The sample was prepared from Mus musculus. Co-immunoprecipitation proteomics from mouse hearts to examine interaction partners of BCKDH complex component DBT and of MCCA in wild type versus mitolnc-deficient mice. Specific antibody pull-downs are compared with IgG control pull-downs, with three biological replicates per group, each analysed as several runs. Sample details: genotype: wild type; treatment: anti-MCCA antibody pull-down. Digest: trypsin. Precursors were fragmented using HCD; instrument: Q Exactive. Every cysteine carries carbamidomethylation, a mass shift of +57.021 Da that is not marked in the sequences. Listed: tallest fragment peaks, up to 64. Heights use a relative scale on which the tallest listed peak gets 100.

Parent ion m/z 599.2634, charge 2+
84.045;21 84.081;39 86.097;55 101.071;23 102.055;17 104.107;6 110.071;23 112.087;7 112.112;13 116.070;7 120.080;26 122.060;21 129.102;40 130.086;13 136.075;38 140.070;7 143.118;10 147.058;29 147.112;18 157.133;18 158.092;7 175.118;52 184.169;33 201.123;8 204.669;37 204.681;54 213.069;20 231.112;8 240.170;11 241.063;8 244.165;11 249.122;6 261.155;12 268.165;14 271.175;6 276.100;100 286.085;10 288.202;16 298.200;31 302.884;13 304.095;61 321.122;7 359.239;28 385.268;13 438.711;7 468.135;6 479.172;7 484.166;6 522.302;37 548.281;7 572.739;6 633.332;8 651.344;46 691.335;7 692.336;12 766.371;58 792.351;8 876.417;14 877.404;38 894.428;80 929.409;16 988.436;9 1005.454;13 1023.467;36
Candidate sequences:
  (carb)-MEQDEYALR - 0.85
  other - 0.15
Modifications: carbamylation on the N-terminus; Monoisotopic mass: 1196.5132 Da; Precursor mass error: -0.8 ppm; Measured neutral mass: 1196.512 Da; Order not fixed by the main ion series: none
Labelled peaks: 84.045 = imm. E-18; 86.097 = imm. L/I; 101.071 = imm. Q; 102.055 = imm. E; 112.087 = imm. R-17; 136.075 = imm. Y; 147.058 = a1; 158.092 = y1-17; 175.118 = y1; 271.175 = y2-17; 276.100 = a2; 286.085 = b2-18; 288.202 = y2; 304.095 = b2; 359.239 = y3; 438.711 = y7-18(2+); 479.172 = internal-DEYA; 522.302 = y4; 633.332 = y5-18; 651.344 = y5; 766.371 = y6; 876.417 = y7-18; 877.404 = y7-17; 894.428 = y7; 1005.454 = y8-18; 1023.467 = y8